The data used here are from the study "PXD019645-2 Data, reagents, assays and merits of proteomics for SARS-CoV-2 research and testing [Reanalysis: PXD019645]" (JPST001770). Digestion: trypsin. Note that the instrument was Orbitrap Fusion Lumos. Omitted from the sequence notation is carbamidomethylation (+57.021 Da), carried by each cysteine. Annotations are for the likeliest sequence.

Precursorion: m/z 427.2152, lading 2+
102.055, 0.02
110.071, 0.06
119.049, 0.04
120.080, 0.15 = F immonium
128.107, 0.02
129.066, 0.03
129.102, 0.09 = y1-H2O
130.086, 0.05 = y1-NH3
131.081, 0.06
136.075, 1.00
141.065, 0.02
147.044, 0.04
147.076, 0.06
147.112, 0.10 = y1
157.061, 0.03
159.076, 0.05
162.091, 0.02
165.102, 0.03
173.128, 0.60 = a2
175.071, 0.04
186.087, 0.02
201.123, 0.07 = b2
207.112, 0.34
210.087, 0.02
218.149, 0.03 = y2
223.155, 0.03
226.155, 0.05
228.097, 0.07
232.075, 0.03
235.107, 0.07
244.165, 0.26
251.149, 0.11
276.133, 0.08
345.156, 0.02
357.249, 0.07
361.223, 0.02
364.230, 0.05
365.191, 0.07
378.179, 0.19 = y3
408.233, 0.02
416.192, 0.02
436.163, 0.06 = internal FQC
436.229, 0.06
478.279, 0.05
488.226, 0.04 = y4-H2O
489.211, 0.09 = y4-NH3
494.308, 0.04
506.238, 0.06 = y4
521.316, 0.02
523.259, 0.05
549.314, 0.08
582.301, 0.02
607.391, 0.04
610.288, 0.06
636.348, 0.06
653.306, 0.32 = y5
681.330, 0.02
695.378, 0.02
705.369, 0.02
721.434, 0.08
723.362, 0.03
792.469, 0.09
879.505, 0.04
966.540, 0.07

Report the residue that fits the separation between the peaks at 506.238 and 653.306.
The observed gap, 147.068, agrees with the residue mass of phenylalanine (F), 147.068.

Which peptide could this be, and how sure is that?
1) SLFQCAK (98%)